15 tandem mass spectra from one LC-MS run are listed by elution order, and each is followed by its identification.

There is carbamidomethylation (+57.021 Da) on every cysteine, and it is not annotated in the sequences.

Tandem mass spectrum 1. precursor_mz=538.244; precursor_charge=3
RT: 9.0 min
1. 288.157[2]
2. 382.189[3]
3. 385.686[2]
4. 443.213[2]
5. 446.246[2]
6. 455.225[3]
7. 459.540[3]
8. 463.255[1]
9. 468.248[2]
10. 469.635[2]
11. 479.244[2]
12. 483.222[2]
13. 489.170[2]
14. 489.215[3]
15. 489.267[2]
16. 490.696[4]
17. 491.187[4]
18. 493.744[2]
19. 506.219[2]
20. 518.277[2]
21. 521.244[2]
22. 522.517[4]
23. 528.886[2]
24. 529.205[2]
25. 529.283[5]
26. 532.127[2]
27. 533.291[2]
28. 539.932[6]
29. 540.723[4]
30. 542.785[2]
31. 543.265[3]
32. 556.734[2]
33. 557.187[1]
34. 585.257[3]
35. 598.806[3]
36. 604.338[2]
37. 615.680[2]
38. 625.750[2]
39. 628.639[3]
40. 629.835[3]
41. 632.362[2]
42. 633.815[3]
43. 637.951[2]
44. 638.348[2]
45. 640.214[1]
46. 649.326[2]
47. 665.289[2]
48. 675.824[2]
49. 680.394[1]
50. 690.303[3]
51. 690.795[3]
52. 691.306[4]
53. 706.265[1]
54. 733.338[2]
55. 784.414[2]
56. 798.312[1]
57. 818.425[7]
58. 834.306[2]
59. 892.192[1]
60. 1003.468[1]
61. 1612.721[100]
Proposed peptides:
1) FHEDEHGEVVAESK, 90%
Modified residues: none
Monoisotopic mass: 1611.7165 Da
Intensity explained: 52%
Observed mass: 1611.710 Da
Peaks accounted for:
- y5, 533.291
- y6 +V, 632.362
- y8 +GE, 818.425
- y13++, 733.338
- b4, 529.205
- b8++, 491.187
- b9++ +V, 540.723
- b12++ +VAE, 690.303
- b7-H2O, 834.306
- precursor, 1612.721

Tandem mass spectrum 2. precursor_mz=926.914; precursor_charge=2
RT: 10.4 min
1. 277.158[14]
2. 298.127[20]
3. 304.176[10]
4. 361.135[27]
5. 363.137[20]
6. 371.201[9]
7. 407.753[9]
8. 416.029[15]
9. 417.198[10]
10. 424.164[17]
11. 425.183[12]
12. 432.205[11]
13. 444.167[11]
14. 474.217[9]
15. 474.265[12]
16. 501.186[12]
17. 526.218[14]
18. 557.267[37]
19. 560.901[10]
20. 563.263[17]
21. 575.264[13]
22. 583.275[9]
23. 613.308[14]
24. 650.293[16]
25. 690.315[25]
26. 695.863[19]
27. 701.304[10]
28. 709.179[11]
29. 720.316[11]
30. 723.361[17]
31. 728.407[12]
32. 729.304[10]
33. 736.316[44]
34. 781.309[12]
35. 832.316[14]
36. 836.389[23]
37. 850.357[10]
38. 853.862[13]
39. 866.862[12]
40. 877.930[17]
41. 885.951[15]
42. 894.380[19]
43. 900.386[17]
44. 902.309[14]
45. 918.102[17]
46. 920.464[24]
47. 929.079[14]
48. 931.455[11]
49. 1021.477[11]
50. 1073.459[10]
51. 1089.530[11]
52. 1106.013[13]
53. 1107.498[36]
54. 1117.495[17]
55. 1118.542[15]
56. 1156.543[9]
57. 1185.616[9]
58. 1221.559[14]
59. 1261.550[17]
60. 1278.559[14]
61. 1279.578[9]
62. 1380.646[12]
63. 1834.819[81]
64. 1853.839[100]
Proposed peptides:
1) SADSLTGNSGNISSNSDAR, 90%
Modified residues: none
Monoisotopic mass: 1851.8195 Da
Intensity explained: 21%
Observed mass: 1851.813 Da
Peaks accounted for:
- y7, 736.316
- y11, 1107.498
- y12 +N, 1221.559
- y13 +G, 1278.559
- y14++ +T, 690.315
- b4, 361.135
- b5 +L, 474.217
- b6 +T, 575.264
- b12, 1117.495
- y13-NH3, 1261.550
- b8-NH3, 729.304
- DSLT internal, 417.198

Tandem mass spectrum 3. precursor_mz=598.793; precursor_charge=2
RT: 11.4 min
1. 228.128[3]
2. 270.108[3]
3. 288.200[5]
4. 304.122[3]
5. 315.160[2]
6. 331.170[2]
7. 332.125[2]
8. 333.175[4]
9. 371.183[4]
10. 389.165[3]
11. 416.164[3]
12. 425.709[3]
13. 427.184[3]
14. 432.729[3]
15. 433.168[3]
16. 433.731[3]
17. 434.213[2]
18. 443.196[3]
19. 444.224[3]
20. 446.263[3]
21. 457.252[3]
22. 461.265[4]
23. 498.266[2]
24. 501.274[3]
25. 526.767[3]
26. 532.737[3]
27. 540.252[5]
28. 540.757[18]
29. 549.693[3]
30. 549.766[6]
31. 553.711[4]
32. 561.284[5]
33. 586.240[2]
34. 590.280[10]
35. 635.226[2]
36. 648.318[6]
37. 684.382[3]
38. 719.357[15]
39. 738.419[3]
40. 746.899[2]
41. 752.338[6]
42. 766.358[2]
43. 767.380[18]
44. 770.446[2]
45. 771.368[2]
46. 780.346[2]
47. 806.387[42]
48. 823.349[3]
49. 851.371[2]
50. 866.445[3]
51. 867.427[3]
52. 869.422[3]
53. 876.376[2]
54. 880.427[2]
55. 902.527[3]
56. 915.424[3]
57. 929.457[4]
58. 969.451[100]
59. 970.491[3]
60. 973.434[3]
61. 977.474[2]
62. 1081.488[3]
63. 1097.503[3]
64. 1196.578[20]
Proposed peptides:
1) VQYSASDIEGK, 99%
Modified residues: none
Monoisotopic mass: 1195.5721 Da
Intensity explained: 54%
Observed mass: 1195.571 Da
Peaks accounted for:
- y3 +EGK, 333.175
- y4 +I, 446.263
- y5 +D, 561.284
- y6 +S, 648.318
- y7 +A, 719.357
- y8 +S, 806.387
- y9 +Y, 969.451
- y10 +Q, 1097.503
- y3-H2O, 315.160
- y10-H2O++, 540.252
- precursor-NH3++, 590.280
- precursor, 1196.578

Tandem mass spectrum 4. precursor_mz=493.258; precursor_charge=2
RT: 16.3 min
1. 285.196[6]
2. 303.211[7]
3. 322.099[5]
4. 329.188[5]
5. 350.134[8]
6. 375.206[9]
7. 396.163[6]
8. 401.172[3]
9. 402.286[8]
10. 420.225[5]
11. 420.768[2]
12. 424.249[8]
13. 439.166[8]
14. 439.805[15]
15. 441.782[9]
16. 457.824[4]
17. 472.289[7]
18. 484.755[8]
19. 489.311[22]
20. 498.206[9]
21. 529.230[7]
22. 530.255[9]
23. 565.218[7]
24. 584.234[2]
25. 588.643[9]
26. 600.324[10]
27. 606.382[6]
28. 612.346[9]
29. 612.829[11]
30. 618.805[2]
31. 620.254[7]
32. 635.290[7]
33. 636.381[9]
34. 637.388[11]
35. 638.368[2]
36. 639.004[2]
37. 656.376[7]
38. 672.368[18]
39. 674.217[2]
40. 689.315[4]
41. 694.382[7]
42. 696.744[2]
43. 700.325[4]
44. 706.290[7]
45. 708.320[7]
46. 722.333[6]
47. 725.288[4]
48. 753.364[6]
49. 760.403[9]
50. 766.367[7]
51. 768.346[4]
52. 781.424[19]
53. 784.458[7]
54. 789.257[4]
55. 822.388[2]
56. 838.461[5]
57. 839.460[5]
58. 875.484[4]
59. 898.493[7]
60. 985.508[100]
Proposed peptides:
1) SDFFSVKR, 99%
Modified residues: none
Monoisotopic mass: 984.5029 Da
Intensity explained: 35%
Observed mass: 984.501 Da
Peaks accounted for:
- y2 +KR, 303.211
- y3 +V, 402.286
- y4 +S, 489.311
- y5 +F, 636.381
- y7 +DF, 898.493
- b3 +SDF, 350.134
- b5 +FS, 584.234
- y4-NH3, 472.289
- precursor-NH3++, 484.755
- precursor, 985.508

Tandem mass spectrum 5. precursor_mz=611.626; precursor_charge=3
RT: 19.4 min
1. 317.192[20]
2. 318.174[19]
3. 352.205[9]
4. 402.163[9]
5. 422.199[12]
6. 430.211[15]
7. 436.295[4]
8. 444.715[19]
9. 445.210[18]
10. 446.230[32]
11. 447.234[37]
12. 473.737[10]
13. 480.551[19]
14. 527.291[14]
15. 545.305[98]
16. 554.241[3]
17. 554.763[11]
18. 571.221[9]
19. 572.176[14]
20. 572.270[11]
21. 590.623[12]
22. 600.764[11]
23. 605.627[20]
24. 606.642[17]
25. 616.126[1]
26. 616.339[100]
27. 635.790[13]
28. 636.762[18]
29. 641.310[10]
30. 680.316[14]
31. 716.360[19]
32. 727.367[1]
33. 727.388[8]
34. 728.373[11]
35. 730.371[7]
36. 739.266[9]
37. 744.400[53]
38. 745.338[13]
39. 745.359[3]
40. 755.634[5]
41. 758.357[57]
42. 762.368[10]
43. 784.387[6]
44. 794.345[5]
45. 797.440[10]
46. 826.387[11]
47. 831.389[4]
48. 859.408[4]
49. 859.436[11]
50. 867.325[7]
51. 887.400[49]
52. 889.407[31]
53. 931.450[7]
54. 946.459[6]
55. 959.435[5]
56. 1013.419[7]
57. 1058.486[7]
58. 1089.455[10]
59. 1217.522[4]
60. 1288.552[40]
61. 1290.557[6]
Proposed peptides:
1) THLYGWESDQAVEAAR, 99%
Modified residues: none
Monoisotopic mass: 1831.8489 Da
Intensity explained: 57%
Observed mass: 1831.856 Da
Peaks accounted for:
- y3 +AAR, 317.192
- y4 +E, 446.230
- y5 +V, 545.305
- y6 +A, 616.339
- y7 +Q, 744.400
- y8 +D, 859.436
- y8++, 430.211
- y9 +S, 946.459
- y9++, 473.737
- b6, 758.357
- b7 +E, 887.400
- b9 +SD, 1089.455
- b10 +Q, 1217.522
- b11 +A, 1288.552
- b14++ +VEA, 794.345
- y5-H2O, 527.291
- y7-NH3, 727.367
- y10-NH3, 1058.486
- b11-H2O++, 635.790
- a7, 859.408
- precursor-H2O+++, 605.627
- SDQA internal, 402.163

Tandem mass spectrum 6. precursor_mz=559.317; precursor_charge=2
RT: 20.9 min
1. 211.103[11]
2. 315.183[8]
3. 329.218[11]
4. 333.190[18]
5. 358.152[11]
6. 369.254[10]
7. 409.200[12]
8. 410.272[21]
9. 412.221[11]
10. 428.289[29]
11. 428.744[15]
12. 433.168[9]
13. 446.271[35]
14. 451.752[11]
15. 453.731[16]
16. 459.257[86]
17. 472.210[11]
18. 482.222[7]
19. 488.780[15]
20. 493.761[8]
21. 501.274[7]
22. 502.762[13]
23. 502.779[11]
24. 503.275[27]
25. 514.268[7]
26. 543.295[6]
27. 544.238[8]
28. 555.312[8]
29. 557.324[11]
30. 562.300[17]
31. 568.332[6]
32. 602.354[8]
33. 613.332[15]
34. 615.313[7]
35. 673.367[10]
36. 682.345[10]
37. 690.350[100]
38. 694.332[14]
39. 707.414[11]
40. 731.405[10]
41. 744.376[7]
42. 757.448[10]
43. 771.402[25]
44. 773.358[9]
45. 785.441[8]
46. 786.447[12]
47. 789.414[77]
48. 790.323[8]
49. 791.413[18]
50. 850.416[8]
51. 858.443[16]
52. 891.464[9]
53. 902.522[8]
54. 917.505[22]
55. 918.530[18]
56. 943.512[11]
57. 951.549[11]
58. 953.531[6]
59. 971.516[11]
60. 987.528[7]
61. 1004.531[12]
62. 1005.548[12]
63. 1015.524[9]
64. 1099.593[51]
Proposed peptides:
1) LSKVEDLWK, 99%
Modified residues: none
Monoisotopic mass: 1116.6179 Da
Intensity explained: 50%
Observed mass: 1116.619 Da
Peaks accounted for:
- y2 +WK, 333.190
- y3 +L, 446.271
- y5 +ED, 690.350
- y6 +V, 789.414
- y7 +K, 917.505
- y7++, 459.257
- y8 +S, 1004.531
- y8++, 502.779
- b3 +LSK, 329.218
- b4 +V, 428.289
- b5 +E, 557.324
- b7 +DL, 785.441
- b8 +W, 971.516
- y2-H2O, 315.183
- y4-H2O, 543.295
- y6-H2O, 771.402
- y8-NH3, 987.528
- y8-H2O++, 493.761
- b4-H2O, 410.272
- a7, 757.448
- EDLW internal, 544.238

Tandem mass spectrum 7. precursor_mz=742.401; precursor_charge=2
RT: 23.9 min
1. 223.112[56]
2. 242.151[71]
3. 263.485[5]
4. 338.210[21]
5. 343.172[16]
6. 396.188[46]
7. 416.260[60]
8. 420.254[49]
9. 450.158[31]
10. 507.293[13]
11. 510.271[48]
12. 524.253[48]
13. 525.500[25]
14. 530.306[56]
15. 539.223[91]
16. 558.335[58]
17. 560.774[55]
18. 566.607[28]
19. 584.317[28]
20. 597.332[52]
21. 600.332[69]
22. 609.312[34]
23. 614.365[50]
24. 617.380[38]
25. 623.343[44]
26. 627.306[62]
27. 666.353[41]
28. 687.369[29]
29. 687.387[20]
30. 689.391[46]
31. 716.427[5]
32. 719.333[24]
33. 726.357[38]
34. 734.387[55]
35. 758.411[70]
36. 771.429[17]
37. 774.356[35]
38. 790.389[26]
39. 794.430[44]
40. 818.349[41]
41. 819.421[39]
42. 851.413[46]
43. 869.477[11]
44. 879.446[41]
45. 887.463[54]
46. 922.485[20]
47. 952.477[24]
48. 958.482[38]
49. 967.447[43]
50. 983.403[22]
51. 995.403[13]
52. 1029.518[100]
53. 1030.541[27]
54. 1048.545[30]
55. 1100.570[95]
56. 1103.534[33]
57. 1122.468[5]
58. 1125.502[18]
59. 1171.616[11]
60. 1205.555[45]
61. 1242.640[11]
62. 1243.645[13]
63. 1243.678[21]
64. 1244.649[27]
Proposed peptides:
1) LQAAAAAEAEAAAAVR, 99%
Modified residues: none
Monoisotopic mass: 1482.7791 Da
Intensity explained: 27%
Observed mass: 1482.787 Da
Peaks accounted for:
- y4, 416.260
- y6 +AA, 558.335
- y7 +E, 687.387
- y8 +A, 758.411
- y9 +E, 887.463
- y10 +A, 958.482
- y11 +A, 1029.518
- y12 +A, 1100.570
- y13 +A, 1171.616
- y14 +A, 1242.640
- b2 +LQ, 242.151
- b7, 597.332
- y14 isotope, 1243.645

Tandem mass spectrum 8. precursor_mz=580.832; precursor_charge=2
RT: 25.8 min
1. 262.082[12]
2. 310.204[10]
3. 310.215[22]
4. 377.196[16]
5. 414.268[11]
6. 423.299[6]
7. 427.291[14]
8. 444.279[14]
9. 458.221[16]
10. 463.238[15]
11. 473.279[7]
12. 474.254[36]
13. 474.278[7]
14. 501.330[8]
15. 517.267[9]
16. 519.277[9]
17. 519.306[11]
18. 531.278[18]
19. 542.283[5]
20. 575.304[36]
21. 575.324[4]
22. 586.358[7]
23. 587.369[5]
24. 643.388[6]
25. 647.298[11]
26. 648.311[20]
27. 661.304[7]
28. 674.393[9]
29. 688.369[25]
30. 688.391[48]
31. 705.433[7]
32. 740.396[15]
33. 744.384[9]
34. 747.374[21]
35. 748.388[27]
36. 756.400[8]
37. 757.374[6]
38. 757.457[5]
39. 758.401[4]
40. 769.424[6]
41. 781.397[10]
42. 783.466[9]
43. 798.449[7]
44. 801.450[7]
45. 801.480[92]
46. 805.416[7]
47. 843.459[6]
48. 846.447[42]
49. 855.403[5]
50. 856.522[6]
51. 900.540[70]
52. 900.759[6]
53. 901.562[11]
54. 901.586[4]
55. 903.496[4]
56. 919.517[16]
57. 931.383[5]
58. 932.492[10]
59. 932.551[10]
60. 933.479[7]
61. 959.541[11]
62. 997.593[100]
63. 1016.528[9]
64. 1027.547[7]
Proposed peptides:
1) YPVLLTPTEK, 99%
Modified residues: none
Monoisotopic mass: 1159.6489 Da
Intensity explained: 47%
Observed mass: 1159.649 Da
Peaks accounted for:
- y3 +TEK, 377.196
- y4 +P, 474.254
- y5 +T, 575.304
- y6 +L, 688.391
- y7 +L, 801.480
- y8 +V, 900.540
- y9 +P, 997.593
- b4, 473.279
- b5 +L, 586.358
- y7-H2O, 783.466
- PVL internal, 310.215
- PVLL internal, 423.299
- VLLT internal, 427.291
Probable co-eluting peptide: TVIVVMNEVR (2+), giving b6 643.388, y5 648.311, y7 846.447, y8 959.541

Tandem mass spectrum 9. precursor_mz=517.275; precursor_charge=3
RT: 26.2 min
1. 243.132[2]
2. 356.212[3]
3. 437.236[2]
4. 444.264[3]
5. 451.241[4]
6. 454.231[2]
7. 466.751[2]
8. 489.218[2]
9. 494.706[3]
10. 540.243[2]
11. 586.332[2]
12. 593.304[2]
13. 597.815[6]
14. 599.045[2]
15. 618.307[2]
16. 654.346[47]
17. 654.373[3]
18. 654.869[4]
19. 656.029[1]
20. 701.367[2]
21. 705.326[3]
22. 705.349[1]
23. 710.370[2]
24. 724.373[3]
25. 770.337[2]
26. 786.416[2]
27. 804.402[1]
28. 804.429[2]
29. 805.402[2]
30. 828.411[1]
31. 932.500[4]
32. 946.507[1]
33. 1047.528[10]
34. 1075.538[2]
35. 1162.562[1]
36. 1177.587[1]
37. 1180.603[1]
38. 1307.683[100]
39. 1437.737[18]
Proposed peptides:
1) LELFDKVNVEESK, 99%
Modified residues: none
Monoisotopic mass: 1548.8035 Da
Intensity explained: 70%
Observed mass: 1548.803 Da
Peaks accounted for:
- y6, 705.349
- y7 +V, 804.402
- y8 +K, 932.500
- y8++, 466.751
- y9 +D, 1047.528
- y10++ +F, 597.815
- y11 +L, 1307.683
- y11++, 654.346
- b2 +LE, 243.132
- b3 +L, 356.212
- b5 +FD, 618.307
- y10-NH3, 1177.587

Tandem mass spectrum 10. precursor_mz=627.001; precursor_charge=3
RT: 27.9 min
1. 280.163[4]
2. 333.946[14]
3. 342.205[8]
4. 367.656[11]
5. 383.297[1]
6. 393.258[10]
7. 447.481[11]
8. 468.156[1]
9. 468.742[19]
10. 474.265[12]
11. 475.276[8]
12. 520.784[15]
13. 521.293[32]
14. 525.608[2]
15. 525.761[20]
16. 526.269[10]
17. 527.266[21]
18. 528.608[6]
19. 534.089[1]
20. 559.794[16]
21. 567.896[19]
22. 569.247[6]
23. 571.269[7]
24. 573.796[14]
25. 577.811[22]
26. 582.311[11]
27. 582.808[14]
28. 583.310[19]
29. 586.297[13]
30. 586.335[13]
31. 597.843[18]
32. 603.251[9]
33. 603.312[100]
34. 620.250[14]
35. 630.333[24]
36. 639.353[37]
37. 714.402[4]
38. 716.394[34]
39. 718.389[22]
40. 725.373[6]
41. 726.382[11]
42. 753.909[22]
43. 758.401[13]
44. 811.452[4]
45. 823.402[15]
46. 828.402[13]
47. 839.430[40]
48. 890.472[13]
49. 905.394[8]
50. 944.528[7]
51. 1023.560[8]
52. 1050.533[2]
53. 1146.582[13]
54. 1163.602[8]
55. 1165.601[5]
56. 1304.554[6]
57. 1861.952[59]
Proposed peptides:
1) AKAEPDINPNLIEVAER, 90%
Modified residues: none
Monoisotopic mass: 1877.9847 Da
Intensity explained: 44%
Observed mass: 1877.981 Da
Peaks accounted for:
- y4, 474.265
- y5 +E, 603.312
- y6 +I, 716.394
- y9++ +PNL, 520.784
- y10++ +N, 577.811
- b7, 725.373
- b8 +N, 839.430
- b9++ +P, 468.742
- b10 +N, 1050.533
- b10++, 525.761
- b11 +L, 1163.602
- b11++, 582.311
- y7-H2O, 811.452
- y9-NH3, 1023.560
- b11-NH3, 1146.582
- b11-NH3++, 573.796
- b12-NH3++, 630.333
- b11++ isotope, 582.808
- b11++ 2nd isotope, 583.310

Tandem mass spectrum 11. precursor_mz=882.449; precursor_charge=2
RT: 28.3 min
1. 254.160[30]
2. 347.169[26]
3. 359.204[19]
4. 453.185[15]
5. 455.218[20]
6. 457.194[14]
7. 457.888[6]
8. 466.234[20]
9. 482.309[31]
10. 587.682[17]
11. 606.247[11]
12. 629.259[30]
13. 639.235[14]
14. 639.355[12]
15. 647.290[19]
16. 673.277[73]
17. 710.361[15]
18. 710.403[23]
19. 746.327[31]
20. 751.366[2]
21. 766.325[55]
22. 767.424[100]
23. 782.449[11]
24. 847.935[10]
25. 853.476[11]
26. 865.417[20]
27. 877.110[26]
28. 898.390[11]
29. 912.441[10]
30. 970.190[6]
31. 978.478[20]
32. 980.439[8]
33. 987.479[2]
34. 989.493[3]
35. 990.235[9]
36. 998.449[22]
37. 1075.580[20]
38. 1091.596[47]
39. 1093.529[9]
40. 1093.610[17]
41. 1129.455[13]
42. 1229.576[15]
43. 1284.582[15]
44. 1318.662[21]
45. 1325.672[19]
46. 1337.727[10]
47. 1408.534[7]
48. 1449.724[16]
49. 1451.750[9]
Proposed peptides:
1) SNLDNEPQVGPMPLPR, 90%
Modified residues: none
Monoisotopic mass: 1762.8672 Da
Intensity explained: 35%
Observed mass: 1762.883 Da
Peaks accounted for:
- y4, 482.309
- y6 +PM, 710.403
- y7 +G, 767.424
- y10 +PQV, 1091.596
- y13 +DNE, 1449.724
- b6, 673.277
- b8 +PQ, 898.390
- y2-H2O, 254.160
- b9-NH3, 980.439

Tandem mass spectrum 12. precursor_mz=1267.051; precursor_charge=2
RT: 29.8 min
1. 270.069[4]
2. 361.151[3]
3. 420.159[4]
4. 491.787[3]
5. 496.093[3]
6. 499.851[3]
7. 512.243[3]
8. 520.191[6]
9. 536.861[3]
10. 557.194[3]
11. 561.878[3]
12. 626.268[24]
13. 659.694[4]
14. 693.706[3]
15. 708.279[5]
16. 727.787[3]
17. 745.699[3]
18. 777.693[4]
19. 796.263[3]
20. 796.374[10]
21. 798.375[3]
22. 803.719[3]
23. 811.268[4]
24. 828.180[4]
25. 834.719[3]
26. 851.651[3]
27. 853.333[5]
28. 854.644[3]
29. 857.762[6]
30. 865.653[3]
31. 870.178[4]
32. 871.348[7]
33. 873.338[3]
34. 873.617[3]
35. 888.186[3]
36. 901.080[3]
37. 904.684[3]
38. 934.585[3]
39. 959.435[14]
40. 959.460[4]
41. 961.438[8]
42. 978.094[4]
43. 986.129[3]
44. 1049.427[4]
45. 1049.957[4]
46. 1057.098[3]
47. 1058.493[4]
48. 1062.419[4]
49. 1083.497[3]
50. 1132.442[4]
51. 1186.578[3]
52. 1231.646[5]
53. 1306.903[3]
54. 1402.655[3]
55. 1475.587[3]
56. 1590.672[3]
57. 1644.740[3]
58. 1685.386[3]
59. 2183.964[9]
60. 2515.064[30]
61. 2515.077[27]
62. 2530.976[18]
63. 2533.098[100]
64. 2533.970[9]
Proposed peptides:
1) DSFSTTSYGDATNQVYGLYQCR, 90%
Modified residues: only the fixed ones
Monoisotopic mass: 2532.0863 Da
Intensity explained: 42%
Observed mass: 2532.087 Da
Peaks accounted for:
- y4, 626.268
- y6 +GL, 796.374
- y7 +Y, 959.435
- y8 +V, 1058.493
- y9 +Q, 1186.578
- y14, 1644.740
- y19, 2183.964
- b11, 1132.442
- b14 +TNQ, 1475.587
- b7-H2O, 708.279
- b8-H2O, 871.348
- precursor, 2533.098

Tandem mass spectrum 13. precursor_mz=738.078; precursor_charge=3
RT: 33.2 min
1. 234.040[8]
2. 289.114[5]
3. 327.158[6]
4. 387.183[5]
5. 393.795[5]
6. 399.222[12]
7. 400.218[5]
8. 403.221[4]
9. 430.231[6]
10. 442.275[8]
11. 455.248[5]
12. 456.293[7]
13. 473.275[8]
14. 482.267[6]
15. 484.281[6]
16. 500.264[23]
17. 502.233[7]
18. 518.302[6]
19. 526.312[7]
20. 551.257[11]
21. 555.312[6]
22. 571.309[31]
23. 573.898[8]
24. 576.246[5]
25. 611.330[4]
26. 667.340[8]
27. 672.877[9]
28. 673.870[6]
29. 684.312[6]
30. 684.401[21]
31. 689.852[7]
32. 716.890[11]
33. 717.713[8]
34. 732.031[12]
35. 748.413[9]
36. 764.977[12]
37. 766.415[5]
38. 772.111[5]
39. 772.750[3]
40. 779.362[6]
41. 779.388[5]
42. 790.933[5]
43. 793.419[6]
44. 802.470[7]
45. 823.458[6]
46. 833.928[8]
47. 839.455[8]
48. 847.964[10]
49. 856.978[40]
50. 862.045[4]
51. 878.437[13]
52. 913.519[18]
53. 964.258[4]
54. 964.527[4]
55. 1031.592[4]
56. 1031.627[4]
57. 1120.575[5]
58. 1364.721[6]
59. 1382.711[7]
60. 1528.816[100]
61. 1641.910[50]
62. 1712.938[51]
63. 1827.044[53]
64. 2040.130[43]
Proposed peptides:
1) ATDVLALPSPTDKTDGTVALVK, 90%
Modified residues: none
Monoisotopic mass: 2211.1998 Da
Intensity explained: 55%
Observed mass: 2211.212 Da
Peaks accounted for:
- y8, 802.470
- y10 +KT, 1031.627
- y13++ +PTD, 672.877
- y15 +PS, 1528.816
- y16 +L, 1641.910
- y17 +A, 1712.938
- y17++, 856.978
- y18++ +L, 913.519
- y20 +DV, 2040.130
- b4, 387.183
- b5 +L, 500.264
- b6 +A, 571.309
- b7 +L, 684.401
- y17-H2O++, 847.964
- b5-H2O, 482.267
- b17-NH3++, 833.928
- DVLA internal, 399.222

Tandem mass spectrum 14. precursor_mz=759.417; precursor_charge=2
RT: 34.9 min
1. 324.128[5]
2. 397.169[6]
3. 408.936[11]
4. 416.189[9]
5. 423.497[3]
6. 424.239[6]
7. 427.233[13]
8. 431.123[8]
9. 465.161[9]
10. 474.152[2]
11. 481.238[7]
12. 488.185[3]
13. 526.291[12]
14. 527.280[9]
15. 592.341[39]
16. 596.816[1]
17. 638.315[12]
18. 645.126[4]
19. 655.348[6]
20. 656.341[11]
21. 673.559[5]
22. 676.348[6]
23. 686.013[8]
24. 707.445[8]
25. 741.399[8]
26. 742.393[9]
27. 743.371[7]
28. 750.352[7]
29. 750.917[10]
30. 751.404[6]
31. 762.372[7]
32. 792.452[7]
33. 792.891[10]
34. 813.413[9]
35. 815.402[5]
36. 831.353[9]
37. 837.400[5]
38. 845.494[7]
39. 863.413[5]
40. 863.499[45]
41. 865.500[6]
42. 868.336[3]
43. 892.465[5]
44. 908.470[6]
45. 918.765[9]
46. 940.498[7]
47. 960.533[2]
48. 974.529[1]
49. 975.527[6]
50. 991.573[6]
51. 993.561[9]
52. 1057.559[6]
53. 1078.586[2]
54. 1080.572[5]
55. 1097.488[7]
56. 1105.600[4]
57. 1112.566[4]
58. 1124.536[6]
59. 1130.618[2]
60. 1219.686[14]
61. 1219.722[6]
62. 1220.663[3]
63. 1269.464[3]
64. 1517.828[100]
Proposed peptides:
1) IGELNQASLGLFQK, 90%
Modified residues: none
Monoisotopic mass: 1516.8249 Da
Intensity explained: 48%
Observed mass: 1516.819 Da
Peaks accounted for:
- y5, 592.341
- y7 +SL, 792.452
- y8 +A, 863.499
- y9 +Q, 991.573
- y10 +N, 1105.600
- b5, 527.280
- b6 +Q, 655.348
- b8 +AS, 813.413
- y8-H2O, 845.494
- y9-NH3, 974.529
- b6-NH3, 638.315
- b9-H2O, 908.470
- b11-H2O, 1078.586
- precursor-NH3++, 750.917
- precursor, 1517.828
- LNQA internal, 427.233

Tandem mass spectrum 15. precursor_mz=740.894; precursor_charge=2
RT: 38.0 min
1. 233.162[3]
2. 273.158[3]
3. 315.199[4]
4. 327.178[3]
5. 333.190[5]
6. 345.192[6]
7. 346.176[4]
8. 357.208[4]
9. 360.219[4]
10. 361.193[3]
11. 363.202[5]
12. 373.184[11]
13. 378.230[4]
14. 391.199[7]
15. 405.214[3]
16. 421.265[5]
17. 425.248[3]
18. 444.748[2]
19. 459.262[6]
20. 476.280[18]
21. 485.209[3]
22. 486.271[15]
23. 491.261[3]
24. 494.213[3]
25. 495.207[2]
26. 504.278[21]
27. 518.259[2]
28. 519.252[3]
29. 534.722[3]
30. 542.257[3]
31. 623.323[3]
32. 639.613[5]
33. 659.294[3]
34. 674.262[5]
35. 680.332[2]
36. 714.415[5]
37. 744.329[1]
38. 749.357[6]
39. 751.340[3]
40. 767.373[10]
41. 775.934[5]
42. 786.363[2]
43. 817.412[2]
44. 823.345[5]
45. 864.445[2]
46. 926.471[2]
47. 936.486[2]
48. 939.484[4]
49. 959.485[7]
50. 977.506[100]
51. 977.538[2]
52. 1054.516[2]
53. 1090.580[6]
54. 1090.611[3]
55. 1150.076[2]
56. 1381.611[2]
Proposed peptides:
1) FGSVIPISGSDFVR, 90%
Modified residues: none
Monoisotopic mass: 1479.7722 Da
Intensity explained: 57%
Observed mass: 1479.773 Da
Peaks accounted for:
- y5, 623.323
- y6 +G, 680.332
- y7 +S, 767.373
- y9 +PI, 977.506
- y10 +I, 1090.580
- b4, 391.199
- b5 +I, 504.278
- b7 +PI, 714.415
- y4-NH3, 519.252
- y7-H2O, 749.357
- y9-H2O, 959.485
- b4-H2O, 373.184
- b5-H2O, 486.271
- a4, 363.202

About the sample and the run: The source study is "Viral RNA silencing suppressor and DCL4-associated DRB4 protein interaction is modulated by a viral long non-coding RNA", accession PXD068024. The biological source of the sample is Nicotiana benthamiana. Sample conditions: material: leaf; treatment: TurboID-EYFP-p14 (bait); extract: streptavidin enrichment of biotinylated proteins; dose: 200 µM biotin; time: 40 h post-infiltration plus 6 h biotin; method: timsTOF Pro 2, DDA. The protein sample was treated with trypsin for digestion.